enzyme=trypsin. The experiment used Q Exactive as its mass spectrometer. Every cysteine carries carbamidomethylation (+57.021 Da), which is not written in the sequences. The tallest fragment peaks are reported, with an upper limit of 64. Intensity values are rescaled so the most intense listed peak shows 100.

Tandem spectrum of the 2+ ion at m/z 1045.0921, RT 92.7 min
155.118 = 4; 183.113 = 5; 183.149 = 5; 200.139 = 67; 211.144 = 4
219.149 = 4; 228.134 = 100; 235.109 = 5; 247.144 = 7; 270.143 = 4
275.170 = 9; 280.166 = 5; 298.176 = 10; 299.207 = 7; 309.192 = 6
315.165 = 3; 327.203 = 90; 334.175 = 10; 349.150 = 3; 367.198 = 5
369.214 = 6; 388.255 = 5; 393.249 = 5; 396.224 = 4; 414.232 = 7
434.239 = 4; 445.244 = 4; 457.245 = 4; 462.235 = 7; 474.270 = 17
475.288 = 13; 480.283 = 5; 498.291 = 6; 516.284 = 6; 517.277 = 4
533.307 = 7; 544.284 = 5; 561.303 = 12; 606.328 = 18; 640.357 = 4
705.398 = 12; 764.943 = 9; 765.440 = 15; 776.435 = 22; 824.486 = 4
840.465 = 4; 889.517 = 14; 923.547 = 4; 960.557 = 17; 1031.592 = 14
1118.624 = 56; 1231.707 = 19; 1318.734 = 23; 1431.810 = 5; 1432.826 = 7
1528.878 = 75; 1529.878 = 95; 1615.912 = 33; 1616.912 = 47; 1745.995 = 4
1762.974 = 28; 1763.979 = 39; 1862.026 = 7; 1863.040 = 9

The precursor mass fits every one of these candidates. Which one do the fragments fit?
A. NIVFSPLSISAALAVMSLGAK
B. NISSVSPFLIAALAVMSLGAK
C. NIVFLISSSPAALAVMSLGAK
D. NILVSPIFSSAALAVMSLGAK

A, that is, NIVFSPLSISAALAVMSLGAK.

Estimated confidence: firm, 99%
Fragment ions:
b2 228.13
y16 isotope 1529.88
b3 327.20
y16 1528.88
a2 200.14
y12 1118.62
y17 isotope 1616.91
y18 isotope 1763.98
y17 1615.91
y18 1762.97
y14 1318.73
y8 776.44
y13 1231.71
y6 606.33
b4 474.27
y10 960.56
y16^2+ isotope 765.44
y9 889.52
y11 1031.59
y5 475.29
b5 561.30
y7 705.40
int(SPL) 298.18
int(VFS) 334.18
y16^2+ 764.94
y3 275.17
a5 533.31
a3 299.21
int(VF) 247.14
int(PLSIS) 498.29
b3-H2O 309.19
int(FS) 235.11
int(PL-CO) 183.15
int(SPL-H2O) 280.17
y4 388.26
b4-NH3 457.25
int(VF-CO) 219.15
int(FSPL) 445.24
int(PL) 211.14
b8-H2O 840.47